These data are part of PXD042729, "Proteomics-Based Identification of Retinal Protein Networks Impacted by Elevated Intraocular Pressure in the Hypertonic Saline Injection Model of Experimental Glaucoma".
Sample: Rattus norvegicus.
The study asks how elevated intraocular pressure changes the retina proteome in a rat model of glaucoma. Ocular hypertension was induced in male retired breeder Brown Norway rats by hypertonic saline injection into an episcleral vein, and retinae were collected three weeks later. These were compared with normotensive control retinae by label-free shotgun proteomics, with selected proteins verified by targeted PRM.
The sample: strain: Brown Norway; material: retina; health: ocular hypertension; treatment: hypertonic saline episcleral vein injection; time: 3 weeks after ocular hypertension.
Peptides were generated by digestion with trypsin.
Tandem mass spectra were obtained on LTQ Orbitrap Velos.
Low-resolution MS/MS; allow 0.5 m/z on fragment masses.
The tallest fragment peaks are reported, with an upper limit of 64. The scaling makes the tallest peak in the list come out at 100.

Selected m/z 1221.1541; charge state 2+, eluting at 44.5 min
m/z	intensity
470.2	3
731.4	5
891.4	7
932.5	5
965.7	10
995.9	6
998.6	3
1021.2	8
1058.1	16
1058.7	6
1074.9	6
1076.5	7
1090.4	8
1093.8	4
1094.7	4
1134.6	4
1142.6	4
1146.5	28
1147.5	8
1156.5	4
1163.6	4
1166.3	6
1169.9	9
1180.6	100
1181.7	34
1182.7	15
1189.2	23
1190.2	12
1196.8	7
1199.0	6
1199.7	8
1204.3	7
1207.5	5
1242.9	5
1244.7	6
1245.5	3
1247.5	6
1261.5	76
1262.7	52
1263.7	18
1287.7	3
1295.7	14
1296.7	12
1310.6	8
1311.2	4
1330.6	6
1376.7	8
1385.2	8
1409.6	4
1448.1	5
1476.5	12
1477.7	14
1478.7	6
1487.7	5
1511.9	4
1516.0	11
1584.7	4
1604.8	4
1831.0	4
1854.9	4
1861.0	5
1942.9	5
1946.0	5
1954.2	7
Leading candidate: VNLGVGAYRTDDSQPWVLPVVR
Match probability: 0.90
Monoisotopic mass: 2440.2863 Da | Precursor error: +3.0 ppm | Explained intensity: 55% | Backbone bonds with an ion: 5 of 21 | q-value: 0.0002 | Source protein: Aspartate aminotransferase, cytoplasmic (Got1, P13221) | Protein positions: 34-55 | Residues whose order the peaks leave open: V1-L3, G4-D11, S13-Q14, P15-L18, P19-R22
Fragment assignments:
470.2 y4
965.7 y8
1058.1 y19 2+
1076.5 y9-NH3
1146.5 b11
1147.5 b11 13C
1163.6 y10-NH3
1180.6 y10
1181.7 y10 13C
1244.7 b12-NH3
1245.5 b12-NH3 13C
1261.5 b12
1262.7 b12 13C
1295.7 y11
1296.7 y11 13C
1330.6 b13-H2O
1476.5 b14